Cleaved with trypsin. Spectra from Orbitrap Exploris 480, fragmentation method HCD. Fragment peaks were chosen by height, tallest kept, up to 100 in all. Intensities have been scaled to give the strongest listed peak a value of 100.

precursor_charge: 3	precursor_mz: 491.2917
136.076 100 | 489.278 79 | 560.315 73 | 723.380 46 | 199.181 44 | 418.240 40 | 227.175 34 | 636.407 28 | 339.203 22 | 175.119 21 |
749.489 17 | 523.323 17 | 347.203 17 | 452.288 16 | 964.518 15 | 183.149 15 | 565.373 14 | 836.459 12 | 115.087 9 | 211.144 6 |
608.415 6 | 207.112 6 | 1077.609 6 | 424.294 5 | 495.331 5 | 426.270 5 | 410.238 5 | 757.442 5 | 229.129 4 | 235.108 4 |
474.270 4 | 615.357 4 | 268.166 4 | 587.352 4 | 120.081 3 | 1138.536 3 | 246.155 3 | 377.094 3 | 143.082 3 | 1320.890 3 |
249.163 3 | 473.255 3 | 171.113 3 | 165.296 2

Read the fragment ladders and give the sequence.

Converting the precursor at m/z 491.2917 (3+) to neutral mass gives 1470.853 Da.

Stepping through the y ions from the C-terminus, beginning from water plus a proton (19.018):
y1 175.119: +156.101 = R
y2 246.155: +71.036 = A
y3 347.203: +101.048 = T
y4 418.240: +71.037 = A
y5 489.278: +71.038 = A
y6 560.315: +71.037 = A
y7 723.380: +163.065 = Y
y8 836.459: +113.079 = L/I
y? 964.518: +128.059 = perhaps Q, or A + G (order unknown)
y? 1077.609: +113.091 = L/I
The whole peptide (MH+) lies 394.25 above the last y ion, matching a gap that this step does not resolve

b ladder, read from the N-terminal end, beginning with a proton (1.007):
b2 227.175: +226.168 = maybe L/I + L/I
b? 565.373: +338.198 = a gap that this step does not resolve
b? 636.407: +71.034 = A
b? 749.489: +113.082 = L/I

Between the cleavages of b 227.175 and y 1077.609, by the precursor mass: 168.08 = perhaps A + P (order unknown)
Between the cleavages of b 565.373 and y 964.518, by the precursor mass: 57.02 = G

Combined: [226.168 Da][168.08 Da]LGALYAAATAR. These steps give only the mass of each gap. L is written for L/I.

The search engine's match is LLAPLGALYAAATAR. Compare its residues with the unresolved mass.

LL accounts for the 226.168 gap (calc. 226.168).
AP accounts for the 168.08 gap (calc. 168.090).
Its calculated mass is 1470.856 Da, and the precursor gives 1470.853.

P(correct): 0.99
Ion assignments: imm(Y) = 136.076, y5 = 489.278, y6 = 560.315, y7 = 723.380, a2 = 199.181, y4 = 418.240, b2 = 227.175, b7 = 636.407, int APLG = 339.203, y1 = 175.119, b8 = 749.489, y3 = 347.203, int PLGAL = 452.288, y10 = 964.518, int PL-CO = 183.149, b6 = 565.373, y8 = 836.459, int AA-CO = 115.087, int PL = 211.144, a7 = 608.415, int YA-CO = 207.112, y11 = 1077.609, y2-NH3 = 229.129, int YA = 235.108, int PLG = 268.166, y2 = 246.155, int AA = 143.082, int LG = 171.113